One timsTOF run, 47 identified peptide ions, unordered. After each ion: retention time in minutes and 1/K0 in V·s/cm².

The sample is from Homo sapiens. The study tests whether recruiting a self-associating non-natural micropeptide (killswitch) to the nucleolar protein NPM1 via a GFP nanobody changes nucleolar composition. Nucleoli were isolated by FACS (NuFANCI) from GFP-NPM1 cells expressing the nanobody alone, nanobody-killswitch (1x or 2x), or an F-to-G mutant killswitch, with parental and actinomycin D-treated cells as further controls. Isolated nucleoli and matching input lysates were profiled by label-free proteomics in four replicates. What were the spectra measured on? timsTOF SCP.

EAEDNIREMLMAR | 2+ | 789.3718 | 36.9 min | 1.084
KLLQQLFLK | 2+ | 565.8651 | 38.3 min | 0.925
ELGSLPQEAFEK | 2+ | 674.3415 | 34.5 min | 0.970
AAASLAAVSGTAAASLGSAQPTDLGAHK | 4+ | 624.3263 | 38.9 min | 0.935
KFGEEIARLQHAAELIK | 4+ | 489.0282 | 39.9 min | 0.829
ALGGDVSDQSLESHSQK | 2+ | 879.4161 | 18.9 min | 1.182
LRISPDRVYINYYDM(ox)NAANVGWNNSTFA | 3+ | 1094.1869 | 45.9 min | 1.102
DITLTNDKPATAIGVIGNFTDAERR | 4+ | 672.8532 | 45.0 min | 0.924
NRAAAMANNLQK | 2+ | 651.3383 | 13.8 min | 0.957
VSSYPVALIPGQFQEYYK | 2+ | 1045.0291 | 50.3 min | 1.214
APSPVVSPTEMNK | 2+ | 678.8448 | 24.5 min | 0.996
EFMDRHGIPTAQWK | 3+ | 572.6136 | 29.8 min | 0.831
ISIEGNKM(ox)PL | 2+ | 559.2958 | 36.6 min | 0.854
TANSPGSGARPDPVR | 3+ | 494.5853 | 12.6 min | 0.835
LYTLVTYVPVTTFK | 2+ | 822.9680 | 51.6 min | 1.089
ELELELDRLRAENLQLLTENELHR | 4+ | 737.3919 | 49.2 min | 0.964
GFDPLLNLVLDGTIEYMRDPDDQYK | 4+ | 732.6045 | 63.2 min | 0.948
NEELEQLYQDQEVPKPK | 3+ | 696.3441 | 32.4 min | 0.953
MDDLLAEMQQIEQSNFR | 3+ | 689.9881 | 57.1 min | 0.912
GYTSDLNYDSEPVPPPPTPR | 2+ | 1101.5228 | 34.5 min | 1.210
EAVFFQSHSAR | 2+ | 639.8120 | 22.5 min | 0.972
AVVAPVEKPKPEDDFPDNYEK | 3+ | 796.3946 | 27.5 min | 0.983
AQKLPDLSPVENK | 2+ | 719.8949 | 26.8 min | 1.000
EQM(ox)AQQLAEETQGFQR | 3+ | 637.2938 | 35.8 min | 0.886
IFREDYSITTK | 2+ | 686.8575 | 24.6 min | 0.990
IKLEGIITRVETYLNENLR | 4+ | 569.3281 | 59.6 min | 0.827
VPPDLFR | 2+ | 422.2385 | 22.7 min | 0.798
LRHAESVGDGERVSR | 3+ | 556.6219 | 11.2 min | 0.874
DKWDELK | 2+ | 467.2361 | 19.9 min | 0.811
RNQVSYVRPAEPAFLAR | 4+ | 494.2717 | 30.7 min | 0.791
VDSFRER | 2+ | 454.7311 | 16.7 min | 0.810
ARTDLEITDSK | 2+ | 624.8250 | 17.4 min | 0.937
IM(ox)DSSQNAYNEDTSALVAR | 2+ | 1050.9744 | 27.4 min | 1.181
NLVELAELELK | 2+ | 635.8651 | 51.0 min | 0.958
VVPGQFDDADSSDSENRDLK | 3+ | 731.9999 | 23.1 min | 0.966
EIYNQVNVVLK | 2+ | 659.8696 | 35.8 min | 0.988
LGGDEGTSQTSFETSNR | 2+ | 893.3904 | 18.9 min | 1.072
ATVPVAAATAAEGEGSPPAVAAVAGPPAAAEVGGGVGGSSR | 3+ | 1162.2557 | 41.9 min | 1.227
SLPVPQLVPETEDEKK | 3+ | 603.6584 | 37.6 min | 0.909
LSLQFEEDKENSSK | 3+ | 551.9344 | 26.7 min | 0.803
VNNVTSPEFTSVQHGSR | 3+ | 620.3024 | 22.3 min | 0.911
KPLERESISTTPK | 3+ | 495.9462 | 13.6 min | 0.829
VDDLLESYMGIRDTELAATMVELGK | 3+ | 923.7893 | 60.1 min | 1.166
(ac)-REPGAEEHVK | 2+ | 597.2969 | 11.5 min | 0.946
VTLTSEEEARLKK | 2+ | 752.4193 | 18.0 min | 1.062
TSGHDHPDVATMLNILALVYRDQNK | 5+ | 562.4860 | 57.2 min | 0.834
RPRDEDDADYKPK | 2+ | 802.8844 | 10.9 min | 1.006